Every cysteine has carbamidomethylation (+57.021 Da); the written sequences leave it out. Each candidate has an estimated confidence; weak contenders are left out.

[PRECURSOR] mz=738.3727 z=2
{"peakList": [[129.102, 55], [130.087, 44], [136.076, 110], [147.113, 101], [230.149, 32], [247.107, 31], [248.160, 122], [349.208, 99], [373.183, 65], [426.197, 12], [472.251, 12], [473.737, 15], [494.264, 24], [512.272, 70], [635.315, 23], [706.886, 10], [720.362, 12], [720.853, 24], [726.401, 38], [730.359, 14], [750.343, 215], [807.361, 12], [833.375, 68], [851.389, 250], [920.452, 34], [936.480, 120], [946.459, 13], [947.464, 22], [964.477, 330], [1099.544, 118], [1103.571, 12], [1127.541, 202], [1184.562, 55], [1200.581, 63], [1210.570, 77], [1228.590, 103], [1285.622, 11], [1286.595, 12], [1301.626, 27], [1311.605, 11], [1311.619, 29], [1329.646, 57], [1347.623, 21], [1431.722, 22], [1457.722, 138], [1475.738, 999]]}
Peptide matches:
#1 RTDVYDTIYTTK (0.99)
Mods: none | Molecular formula: C65H102N16O23 | Precursor error: +0.3 ppm | Bond coverage: 9 of 11 | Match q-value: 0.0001 | From protein: omega-amidase (LOC113493809, A0A7E5VHE9) | Location: 298-309 | Measured neutral mass: 1474.731 Da | Order not fixed by the main ion series: R1-D3
Fragment matches: {"y1-18": 129.102, "y1-17": 130.087, "imm Y": 136.076, "y1": 147.113, "y2-18": 230.149, "y2": 248.160, "y3": 349.208, "b3": 373.183, "b7^2+": 426.197, "b4": 472.251, "b8-18^2+": 473.737, "y4-18": 494.264, "y4": 512.272, "b5": 635.315, "y6": 726.401, "b6": 750.343, "b7-18": 833.375, "b7": 851.389, "a8": 936.480, "b8-18": 946.459, "b8": 964.477, "a9": 1099.544, "y9": 1103.571, "b9": 1127.541, "y10-18": 1200.581, "b10-18": 1210.570, "b10": 1228.590, "y11-18": 1301.626, "b11-18": 1311.619, "b11": 1329.646, "prec": 1475.738}

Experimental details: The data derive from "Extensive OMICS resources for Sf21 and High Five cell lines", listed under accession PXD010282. Organisms in this study: Spodoptera frugiperda and Trichoplusia ni. The sample: strain: High Five; material: cells; extract: tryptic peptides, high pH reversed-phase prefractionated; method: MaxQuant Andromeda peak list, HCD FTMS. Proteins were subjected to digestion with trypsin. Multiply charged fragments may be listed at their singly charged m/z, since the data were charge-deconvoluted.